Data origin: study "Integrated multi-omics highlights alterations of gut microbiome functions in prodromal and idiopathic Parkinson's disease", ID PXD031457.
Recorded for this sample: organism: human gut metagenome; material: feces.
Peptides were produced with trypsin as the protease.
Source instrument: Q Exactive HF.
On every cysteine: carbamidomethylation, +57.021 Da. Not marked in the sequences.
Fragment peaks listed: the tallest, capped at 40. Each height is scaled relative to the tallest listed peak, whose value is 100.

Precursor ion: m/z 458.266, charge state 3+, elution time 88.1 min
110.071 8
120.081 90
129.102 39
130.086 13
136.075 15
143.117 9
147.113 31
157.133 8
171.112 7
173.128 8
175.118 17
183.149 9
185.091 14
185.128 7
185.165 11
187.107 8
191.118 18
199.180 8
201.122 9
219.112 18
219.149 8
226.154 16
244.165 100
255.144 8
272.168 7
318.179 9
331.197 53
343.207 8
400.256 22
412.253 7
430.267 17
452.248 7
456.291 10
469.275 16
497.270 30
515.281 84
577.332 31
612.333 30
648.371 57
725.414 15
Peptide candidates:
1. KTGIDPLAFVSPK, probability 99%
Mods: none
Molecular formula: C64H105N15O18
Theoretical neutral mass: 1371.7762 Da
Share of listed intensity explained: 83%
Backbone bonds with an ion: 9 of 12
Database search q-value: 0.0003
Marked peaks:
110.071 8 ?
120.081 90 imm. F
129.102 39 y1-H2O
130.086 13 y1-NH3
136.075 15 ?
143.117 9 GI-CO internal
147.113 31 y1
157.133 8 LA-CO internal
171.112 7 GI internal
173.128 8 ?
175.118 17 ?
183.149 9 ?
185.091 14 SP internal
185.128 7 LA internal
185.165 11 ?
187.107 8 VS internal
191.118 18 AF-CO internal
199.180 8 ?
201.122 9 ?
219.112 18 AF internal
219.149 8 ?
226.154 16 y2-H2O
244.165 100 y2
255.144 8 ?
272.168 7 ?
318.179 9 AFV internal
331.197 53 y3
343.207 8 ?
400.256 22 b4
412.253 7 y4-H2O
430.267 17 y4
452.248 7 ?
456.291 10 ?
469.275 16 ?
497.270 30 b5-H2O
515.281 84 b5
577.332 31 y5
612.333 30 b6
648.371 57 y6
725.414 15 b7